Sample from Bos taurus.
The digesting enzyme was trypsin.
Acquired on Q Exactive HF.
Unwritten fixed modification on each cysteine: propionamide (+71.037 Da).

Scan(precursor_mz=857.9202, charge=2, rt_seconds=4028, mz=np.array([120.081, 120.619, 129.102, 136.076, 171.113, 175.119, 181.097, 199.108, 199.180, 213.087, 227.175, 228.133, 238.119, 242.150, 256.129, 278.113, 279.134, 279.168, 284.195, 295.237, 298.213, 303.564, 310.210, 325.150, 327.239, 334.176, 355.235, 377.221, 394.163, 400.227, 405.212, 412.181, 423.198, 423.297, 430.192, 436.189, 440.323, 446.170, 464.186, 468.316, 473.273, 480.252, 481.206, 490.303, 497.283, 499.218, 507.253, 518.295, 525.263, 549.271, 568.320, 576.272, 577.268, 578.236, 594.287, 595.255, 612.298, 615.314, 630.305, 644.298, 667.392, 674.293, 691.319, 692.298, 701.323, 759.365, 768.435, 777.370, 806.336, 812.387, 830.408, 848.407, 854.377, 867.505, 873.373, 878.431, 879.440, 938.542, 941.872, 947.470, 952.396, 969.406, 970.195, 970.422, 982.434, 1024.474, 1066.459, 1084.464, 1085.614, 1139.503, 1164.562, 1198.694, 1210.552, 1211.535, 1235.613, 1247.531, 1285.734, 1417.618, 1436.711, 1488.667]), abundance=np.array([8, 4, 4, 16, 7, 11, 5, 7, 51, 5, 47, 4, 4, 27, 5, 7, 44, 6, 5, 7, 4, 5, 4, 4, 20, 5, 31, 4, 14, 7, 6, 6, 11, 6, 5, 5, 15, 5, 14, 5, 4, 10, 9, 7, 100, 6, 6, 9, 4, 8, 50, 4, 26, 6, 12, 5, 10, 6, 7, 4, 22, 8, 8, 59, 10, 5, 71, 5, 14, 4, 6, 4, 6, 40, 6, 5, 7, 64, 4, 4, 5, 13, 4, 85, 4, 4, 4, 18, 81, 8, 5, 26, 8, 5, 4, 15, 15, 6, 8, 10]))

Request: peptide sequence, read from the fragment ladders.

The precursor at m/z 857.9202 with charge 2+ has a neutral mass of 1713.826 Da.

y series read C-terminus first; origin at water plus a proton (19.018):
y2 279.134: +260.116 = a gap, perhaps L/I + M(+15.99), or P + Y
y3 394.163: +115.029 = D
y4 507.253: +113.090 = L/I
y5 644.298: +137.045 = H
y6 701.323: +57.025 = G
y8 873.373: +172.050 = a gap, perhaps D + G
y9 970.422: +97.049 = P
y10 1084.464: +114.042 = N
y11 1247.531: +163.067 = Y
y13 1417.618: +170.087 = a gap, perhaps A + V, or G + L/I
y14 1488.667: +71.049 = A
Taking the last y ion from MH+ leaves 226.17 = a mass that would fit L/I + L/I

b series, N-terminal end first, starting from the mass of a proton (1.007):
b2 227.175: +226.168 = a mass that would fit L/I + L/I
b3 298.213: +71.038 = A
b4 355.235: +57.022 = G
b5 468.316: +113.081 = L/I
b 1436.711: +968.395 = an unresolved gap
Subtract the last b ion from the whole peptide (MH+, less water): 260.11 = a gap, perhaps L/I + M(+15.99), or P + Y

Combined: <gap 226.168>AGLYNP<gap 172.050>GHLD<gap 260.116>. These steps give only the mass of each gap. Mass does not tell L from I, so L stands for either.

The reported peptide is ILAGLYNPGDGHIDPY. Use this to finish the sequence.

Gap 226.168 -> IL (226.168)
Gap 172.050 -> GD (172.048)
Gap 260.116 -> PY (260.116)
Whole peptide: calculated 1713.836 Da, measured 1713.826.

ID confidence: 99%
Peak labels: 136.08 immonium Y, 199.18 a2, 227.18 b2, 242.15 internal LAG, 279.13 y2, 298.21 b3, 327.24 a4, 334.18 internal GLY, 355.24 b4, 394.16 y3, 405.21 internal AGLY, 423.20 internal DGHI, 440.32 a5, 464.19 internal PGDGH, 468.32 b5, 507.25 y4, 577.27 internal PGDGHI, 644.30 y5, 701.32 y6, 873.37 y8, 970.42 y9, 1066.46 y10-18, 1084.46 y10, 1247.53 y11, 1417.62 y13, 1436.71 b14, 1488.67 y14